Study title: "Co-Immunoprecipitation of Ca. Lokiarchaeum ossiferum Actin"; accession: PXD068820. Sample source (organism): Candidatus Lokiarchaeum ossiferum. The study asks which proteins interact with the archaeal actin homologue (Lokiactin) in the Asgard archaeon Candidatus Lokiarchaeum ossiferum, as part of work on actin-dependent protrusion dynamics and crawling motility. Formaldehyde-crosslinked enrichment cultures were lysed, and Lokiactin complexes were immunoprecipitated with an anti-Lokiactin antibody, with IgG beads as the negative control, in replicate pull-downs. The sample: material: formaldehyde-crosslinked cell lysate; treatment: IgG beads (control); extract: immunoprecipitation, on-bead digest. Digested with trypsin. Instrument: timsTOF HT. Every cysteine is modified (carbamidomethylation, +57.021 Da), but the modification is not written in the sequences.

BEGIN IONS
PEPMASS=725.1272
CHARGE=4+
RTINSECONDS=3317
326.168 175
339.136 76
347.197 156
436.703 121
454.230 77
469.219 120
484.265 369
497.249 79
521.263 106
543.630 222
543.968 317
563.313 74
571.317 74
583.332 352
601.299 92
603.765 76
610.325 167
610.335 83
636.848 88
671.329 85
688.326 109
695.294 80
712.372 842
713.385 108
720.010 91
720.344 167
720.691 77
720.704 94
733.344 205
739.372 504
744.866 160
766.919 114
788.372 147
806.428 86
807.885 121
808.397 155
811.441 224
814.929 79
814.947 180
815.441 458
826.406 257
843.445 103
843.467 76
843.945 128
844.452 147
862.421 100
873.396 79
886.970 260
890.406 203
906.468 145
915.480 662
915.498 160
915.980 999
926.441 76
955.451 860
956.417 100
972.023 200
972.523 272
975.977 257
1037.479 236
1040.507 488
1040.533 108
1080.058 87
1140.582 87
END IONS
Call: RNPEIESELGSGPFINIDALDRDAIR (probable)
PTMs: none
Chemical formula: C124H201N37O43
Theoretical neutral mass: 2896.4679 Da
Precursor error: +4.1 ppm
Explained intensity: 48%
Bond coverage: 9 of 25
Protein match: GDP-L-fucose synthase (NEF87_000166, A0ABY6HKD3)
Position in protein: 36-61
Taxon: Candidatus Lokiarchaeum
Fragment annotation:
814.947 → y14++
543.630 → y14+++
843.445 → y15++
886.970 → y16++
915.480 → y17++
972.023 → y18++
1080.058 → y20++
497.249 → b4+
610.335 → b5+
739.372 → b6+
826.406 → b7+
955.451 → b8+
806.428 → y14-NH3++
906.468 → y17-H2O++
808.397 → b7-H2O+
469.219 → b8-H2O++
862.421 → b16-NH3++
975.977 → b18-H2O++
454.230 → internal NPEI
543.968 → y14+++ 13C
843.945 → y15++ 13C
844.452 → y15++ 13C2
915.980 → y17++ 13C
972.523 → y18++ 13C